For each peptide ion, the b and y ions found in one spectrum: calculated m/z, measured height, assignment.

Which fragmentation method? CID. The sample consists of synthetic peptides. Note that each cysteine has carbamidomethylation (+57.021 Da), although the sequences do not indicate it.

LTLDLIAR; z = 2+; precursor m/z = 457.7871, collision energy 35
175.119 2.7 "y1"
215.139 32.5 "b2"
236.666 0.1 "y4++"
246.156 11.0 "y2"
328.223 0.9 "b3"
350.721 6.8 "y6++"
359.240 17.4 "y3"
401.245 2.5 "y7++"
443.250 8.8 "b4"
472.324 11.8 "y4"
556.334 7.9 "b5"
587.351 30.4 "y5"
669.418 5.7 "b6"
700.435 100.0 "y6"
740.455 3.1 "b7"
801.483 10.2 "y7"

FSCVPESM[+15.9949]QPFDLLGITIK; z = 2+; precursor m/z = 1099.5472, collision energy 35
361.245 10.7 "y3"
395.138 7.0 "b3"
474.329 2.1 "y4"
494.207 10.3 "b4"
510.310 0.1 "y9++"
531.350 13.9 "y5"
591.260 0.4 "b5"
644.434 6.3 "y6"
696.384 0.2 "y12++"
720.302 3.0 "b6"
739.900 1.3 "y13++"
757.518 11.8 "y7"
804.421 0.3 "y14++"
807.334 1.9 "b7"
872.545 5.9 "y8"
902.482 16.2 "y16++"
954.370 5.7 "b8"
1019.614 2.3 "y9"
1082.428 14.8 "b9"
1116.666 45.5 "y10"
1179.481 0.3 "b10"
1244.725 12.4 "y11"
1326.549 2.9 "b11"
1391.760 9.0 "y12"
1441.576 5.6 "b12"
1478.792 15.0 "y13"
1554.660 3.1 "b13"
1607.835 2.9 "y14"
1667.744 8.3 "b14"
1704.888 100.0 "y15"
1724.766 1.4 "b15"
1803.956 2.7 "y16"
1837.850 12.9 "b16"
1938.898 0.9 "b17"
1963.987 0.1 "y17"

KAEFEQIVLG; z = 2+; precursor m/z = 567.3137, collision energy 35
189.123 14.0 "y2"
200.139 0.1 "b2"
288.192 3.2 "y3"
303.150 0.1 "b5++"
329.182 1.7 "b3"
367.179 0.3 "b6++"
401.276 1.4 "y4"
423.721 3.7 "b7++"
473.256 55.3 "b8++"
476.250 3.6 "b4"
529.798 100.0 "b9++"
605.293 4.3 "b5"
658.377 1.0 "y6"
733.352 3.1 "b6"
805.445 1.1 "y7"
846.436 14.9 "b7"
934.488 0.2 "y8"
945.504 81.2 "b8"
1005.525 0.2 "y9"
1058.588 0.1 "b9"

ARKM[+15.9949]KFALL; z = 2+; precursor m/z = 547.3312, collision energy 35
228.146 0.9 "b2"
245.186 4.0 "y2"
252.142 0.1 "b4++"
296.197 0.2 "y5++"
316.189 1.4 "b5++"
316.223 1.4 "y3"
356.240 1.2 "b3"
389.723 1.4 "b6++"
425.242 16.8 "b7++"
463.292 1.5 "y4"
481.784 100.0 "b8++"
503.276 2.1 "b4"
591.386 1.2 "y5"
631.371 3.5 "b5"
738.422 0.4 "y6"
778.439 2.3 "b6"
849.476 5.3 "b7"
866.517 1.0 "y7"
962.560 0.9 "b8"

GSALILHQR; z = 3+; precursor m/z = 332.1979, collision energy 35
145.061 11.4 "b2"
152.092 0.1 "y2++"
175.119 2.5 "y1"
216.098 1.2 "b3"
220.622 2.6 "y3++"
277.164 4.4 "y4++"
303.178 2.9 "y2"
333.706 0.3 "y5++"
346.708 3.3 "b7++"
390.248 43.5 "y6++"
410.737 0.7 "b8++"
425.767 100.0 "y7++"
440.236 9.6 "y3"
442.266 1.8 "b5"
469.283 1.8 "y8++"
553.320 1.1 "y4"
555.350 0.2 "b6"
666.405 0.2 "y5"
692.409 0.2 "b7"

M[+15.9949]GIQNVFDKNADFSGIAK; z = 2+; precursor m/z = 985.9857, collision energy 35
318.148 7.2 "b3"
331.234 4.1 "y3"
388.255 6.4 "y4"
446.207 6.0 "b4"
475.287 13.8 "y5"
525.258 1.3 "b9++"
560.250 7.2 "b5"
582.279 2.1 "b10++"
583.296 1.2 "y11++"
617.798 1.7 "b11++"
622.356 79.5 "y6"
659.318 30.3 "b6"
675.311 5.7 "b12++"
706.364 4.3 "y13++"
737.383 18.6 "y7"
748.846 2.9 "b13++"
763.386 7.5 "y14++"
792.362 3.9 "b14++"
806.387 14.1 "b7"
808.420 20.0 "y8"
820.872 14.9 "b15++"
827.415 21.3 "y15++"
877.414 10.1 "b16++"
883.957 8.6 "y16++"
912.468 6.3 "y17++"
912.933 18.5 "b17++"
921.413 49.6 "b8"
922.463 75.4 "y9"
1049.508 9.7 "b9"
1050.558 100.0 "y10"
1163.551 6.4 "b10"
1165.585 34.4 "y11"
1234.589 9.3 "b11"
1312.653 76.5 "y12"
1349.615 58.4 "b12"
1411.722 18.3 "y13"
1496.684 7.7 "b13"
1525.765 21.6 "y14"
1583.716 5.4 "b14"
1640.737 3.4 "b15"
1653.823 5.7 "y15"
1753.821 10.6 "b16"
1766.907 0.4 "y16"
1823.929 0.3 "y17"
1824.859 1.5 "b17"

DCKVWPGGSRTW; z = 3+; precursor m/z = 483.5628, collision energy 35
205.097 1.4 "y1"
252.118 0.2 "b4++"
275.143 0.3 "y4++"
276.065 3.5 "b2"
303.653 1.5 "y5++"
306.145 0.9 "y2"
332.164 0.3 "y6++"
345.157 8.8 "b5++"
380.690 100.0 "y7++"
393.684 9.4 "b6++"
404.160 1.5 "b3"
422.195 10.0 "b7++"
450.705 3.2 "b8++"
462.246 3.0 "y3"
473.730 6.2 "y8++"
494.221 0.4 "b9++"
503.228 5.5 "b4"
523.264 0.9 "y9++"
549.278 3.0 "y4"
572.272 3.2 "b10++"
587.312 10.3 "y10++"
606.299 12.6 "y5"
622.796 4.6 "b11++"
663.321 19.3 "y6"
667.327 0.8 "y11++"
689.308 30.2 "b5"
760.374 10.7 "y7"
786.360 0.1 "b6"
843.382 0.8 "b7"
900.403 0.1 "b8"
946.453 0.1 "y8"
1045.521 0.1 "y9"

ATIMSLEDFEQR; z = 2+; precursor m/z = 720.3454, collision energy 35
286.176 10.2 "b3"
303.178 16.4 "y2"
412.183 0.4 "y6++"
417.217 12.5 "b4"
432.220 29.4 "y3"
504.249 6.9 "b5"
512.241 1.0 "y8++"
577.761 13.5 "y9++"
579.289 30.9 "y4"
617.333 17.4 "b6"
634.303 48.9 "y10++"
684.827 3.4 "y11++"
694.315 69.8 "y5"
746.375 13.1 "b7"
823.358 100.0 "y6"
861.402 17.6 "b8"
936.442 44.5 "y7"
1008.471 13.8 "b9"
1023.474 91.5 "y8"
1137.513 15.0 "b10"
1154.515 39.5 "y9"
1265.572 11.9 "b11"
1267.599 3.7 "y10"